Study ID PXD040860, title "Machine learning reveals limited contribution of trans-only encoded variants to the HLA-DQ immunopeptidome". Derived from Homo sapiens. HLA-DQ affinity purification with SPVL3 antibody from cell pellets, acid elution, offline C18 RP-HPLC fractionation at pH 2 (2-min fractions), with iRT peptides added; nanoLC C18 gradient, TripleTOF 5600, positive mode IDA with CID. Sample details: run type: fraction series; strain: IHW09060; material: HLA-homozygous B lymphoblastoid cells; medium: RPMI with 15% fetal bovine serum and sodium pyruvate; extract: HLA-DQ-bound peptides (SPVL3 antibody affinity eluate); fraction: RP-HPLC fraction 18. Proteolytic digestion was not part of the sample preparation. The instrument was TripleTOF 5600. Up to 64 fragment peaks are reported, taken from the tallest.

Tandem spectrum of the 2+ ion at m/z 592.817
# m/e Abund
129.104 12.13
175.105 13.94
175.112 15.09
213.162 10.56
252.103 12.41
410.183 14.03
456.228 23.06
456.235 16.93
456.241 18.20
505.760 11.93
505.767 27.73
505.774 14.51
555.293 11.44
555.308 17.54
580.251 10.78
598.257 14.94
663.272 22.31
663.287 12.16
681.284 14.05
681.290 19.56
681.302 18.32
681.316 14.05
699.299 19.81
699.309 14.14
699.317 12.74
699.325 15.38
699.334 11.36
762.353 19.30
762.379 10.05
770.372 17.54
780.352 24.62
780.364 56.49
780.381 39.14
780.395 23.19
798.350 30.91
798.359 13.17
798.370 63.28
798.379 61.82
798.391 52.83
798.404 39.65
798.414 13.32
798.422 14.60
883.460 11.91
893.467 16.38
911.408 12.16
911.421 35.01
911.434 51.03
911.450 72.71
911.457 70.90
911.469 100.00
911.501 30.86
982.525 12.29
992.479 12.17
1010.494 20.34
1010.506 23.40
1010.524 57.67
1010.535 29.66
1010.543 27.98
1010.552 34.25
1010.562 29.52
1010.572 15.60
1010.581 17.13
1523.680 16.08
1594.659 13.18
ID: SAHNSTTVIVVG
Estimated probability: 99%
Mods: none | Chemical formula: C50H85N15O18 | Explained intensity: 28% | Organism: Homo sapiens | Measured neutral mass: 1183.619 Da | Stretches of unproven order: S1-N4, S5-T6
Annotation:
- 175.105: y2
- 410.183: b4
- 456.235: b9 2+
- 505.767: b10 2+
- 555.308: b11 2+
- 580.251: b6-H2O
- 598.257: b6
- 681.290: b7-H2O
- 699.309: b7
- 770.372: a8
- 780.364: b8-H2O
- 798.370: b8
- 883.460: a9
- 893.467: b9-H2O
- 911.457: b9
- 982.525: a10
- 1010.524: b10